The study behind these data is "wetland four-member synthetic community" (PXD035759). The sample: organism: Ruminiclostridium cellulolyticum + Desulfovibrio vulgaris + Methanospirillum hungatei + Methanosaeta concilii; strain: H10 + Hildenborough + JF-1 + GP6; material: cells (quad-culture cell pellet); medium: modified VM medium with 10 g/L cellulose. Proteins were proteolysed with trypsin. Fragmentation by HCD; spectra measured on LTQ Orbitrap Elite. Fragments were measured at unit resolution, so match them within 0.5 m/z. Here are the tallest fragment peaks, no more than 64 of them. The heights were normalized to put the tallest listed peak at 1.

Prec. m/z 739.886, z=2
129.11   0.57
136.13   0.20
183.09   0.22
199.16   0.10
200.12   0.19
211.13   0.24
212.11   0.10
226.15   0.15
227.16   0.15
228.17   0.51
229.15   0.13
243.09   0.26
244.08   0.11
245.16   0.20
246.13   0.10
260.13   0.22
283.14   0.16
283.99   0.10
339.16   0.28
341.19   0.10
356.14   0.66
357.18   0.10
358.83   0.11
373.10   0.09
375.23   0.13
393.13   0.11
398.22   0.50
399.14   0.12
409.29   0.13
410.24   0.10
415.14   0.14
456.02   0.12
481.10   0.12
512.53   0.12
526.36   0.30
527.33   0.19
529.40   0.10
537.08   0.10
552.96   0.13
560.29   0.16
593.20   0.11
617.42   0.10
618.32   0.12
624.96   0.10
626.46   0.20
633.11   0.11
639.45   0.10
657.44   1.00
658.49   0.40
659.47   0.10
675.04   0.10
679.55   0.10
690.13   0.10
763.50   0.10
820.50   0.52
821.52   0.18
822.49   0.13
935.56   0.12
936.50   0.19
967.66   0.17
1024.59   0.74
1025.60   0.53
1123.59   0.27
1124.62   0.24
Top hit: LNQVGFYPNADKI
Confidence in the match: near certain
Calculated monoisotopic mass: 1477.7565 Da; Bonds covered: 9 of 12; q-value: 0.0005; Cleavage: one end was not made by the enzyme; Stretches of unproven order: L1-N2, N9-A10, K12-I13
Fragment assignments: 260.13 [y2 +KI], 375.23 [y3 +D], 560.29 [y5 +NA], 657.44 [y6 +P], 820.50 [y7 +Y], 967.66 [y8 +F], 1024.59 [y9 +G], 1123.59 [y10 +V], 626.46 [y11^2+ +Q], 228.17 [b2 +LN], 356.14 [b3 +Q], 639.45 [y6-H2O], 211.13 [b2-NH3], 339.16 [b3-NH3], 200.12 [a2], 136.13 [imm Y], 357.18 [b3 M+1], 658.49 [y6 M+1], 821.52 [y7 M+1], 1025.60 [y9 M+1], 1124.62 [y10 M+1]